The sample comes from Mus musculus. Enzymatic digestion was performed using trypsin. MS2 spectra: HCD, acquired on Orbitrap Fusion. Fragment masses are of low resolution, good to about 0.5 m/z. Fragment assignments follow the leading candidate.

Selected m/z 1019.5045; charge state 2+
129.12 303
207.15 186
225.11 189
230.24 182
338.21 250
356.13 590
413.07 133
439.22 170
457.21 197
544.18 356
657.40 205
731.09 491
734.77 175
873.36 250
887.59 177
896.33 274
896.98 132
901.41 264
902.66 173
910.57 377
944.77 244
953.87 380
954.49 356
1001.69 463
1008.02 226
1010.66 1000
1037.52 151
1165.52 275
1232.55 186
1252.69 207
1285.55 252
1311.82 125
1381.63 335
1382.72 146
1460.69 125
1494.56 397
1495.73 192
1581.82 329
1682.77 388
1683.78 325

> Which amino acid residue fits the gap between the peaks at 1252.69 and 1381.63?
The gap is 128.94, which matches glutamate (E), residue mass 129.04.

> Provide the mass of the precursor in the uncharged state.
2036.994 Da; that is (m/z − 1.00728) times 2.

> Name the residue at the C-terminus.
It is leucine or isoleucine (L/I).

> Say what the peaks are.
356.13 -> y3 +HSI, 457.21 -> y4 +T, 544.18 -> y5 +S, 657.40 -> y6 +I, 873.36 -> y8 +SE, 1001.69 -> y9 +Q, 1285.55 -> y11 +RQ, 902.66 -> y15(2+), 1037.52 -> b8, 1165.52 -> b9 +Q, 1252.69 -> b10 +S, 1381.63 -> b11 +E, 1494.56 -> b12 +I, 1581.82 -> b13 +S, 1682.77 -> b14 +T, 910.57 -> b15(2+) +H, 953.87 -> b16(2+) +S, 338.21 -> y3-H2O, 439.22 -> y4-H2O, 207.15 -> a2, 1010.66 -> parent-H2O(2+), 1382.72 -> b11+i, 1495.73 -> b12+i, 1683.78 -> b14+i

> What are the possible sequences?
SFQNYIRQQSEISTHSI
Confidence: 0.99
Alternative assignments: none

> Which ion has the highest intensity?
mz=1010.66; ion=parent-H2O(2+); description=the whole peptide after loss of water

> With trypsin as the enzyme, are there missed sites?
Missed cleavages: 1; C-terminal to R7.